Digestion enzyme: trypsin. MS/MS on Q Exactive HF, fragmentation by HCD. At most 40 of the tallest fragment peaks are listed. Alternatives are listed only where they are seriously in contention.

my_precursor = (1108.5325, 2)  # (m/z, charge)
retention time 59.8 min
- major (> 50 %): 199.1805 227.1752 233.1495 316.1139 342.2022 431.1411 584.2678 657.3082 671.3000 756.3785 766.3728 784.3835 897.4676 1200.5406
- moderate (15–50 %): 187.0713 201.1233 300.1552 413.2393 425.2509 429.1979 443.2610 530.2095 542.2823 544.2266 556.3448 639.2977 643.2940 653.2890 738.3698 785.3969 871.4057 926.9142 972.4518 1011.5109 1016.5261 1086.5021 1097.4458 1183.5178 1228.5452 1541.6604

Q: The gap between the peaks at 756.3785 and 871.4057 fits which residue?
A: A gap of 115.0272 fits aspartate (D), residue mass 115.0269.

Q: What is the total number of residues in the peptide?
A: Length: 19 residues.

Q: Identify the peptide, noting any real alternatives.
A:
1. LLDAEDVDTNNPDEK[GG]SIIT | 0.99

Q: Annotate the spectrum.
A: 342.2022 b3, 199.1805 a2, 756.3785 b7, 784.3835 int(PDEK[GG]SI), 657.3082 b6, 227.1752 b2, 431.1411 int(DAED), 1200.5406 b11, 584.2678 int(PDEK[GG]), 316.1139 int(DAE), 671.3000 int(PDEK[GG]S), 233.1495 y2, 429.1979 int(LDAE), 1016.5261 y8, 871.4057 b8, 542.2823 b5, 556.3448 int(K[GG]SII), 413.2393 b4, 1183.5178 b11-NH3, 443.2610 int(K[GG]SI), 639.2977 b6-H2O, 738.3698 b7-H2O, 926.9142 b16-H2O++, 1086.5021 b10, 187.0713 int(DA), 972.4518 b9, 1541.6604 b14, 201.1233 int(SI), 300.1552 int(LDA), 425.2509 int(K[GG]SI-H2O)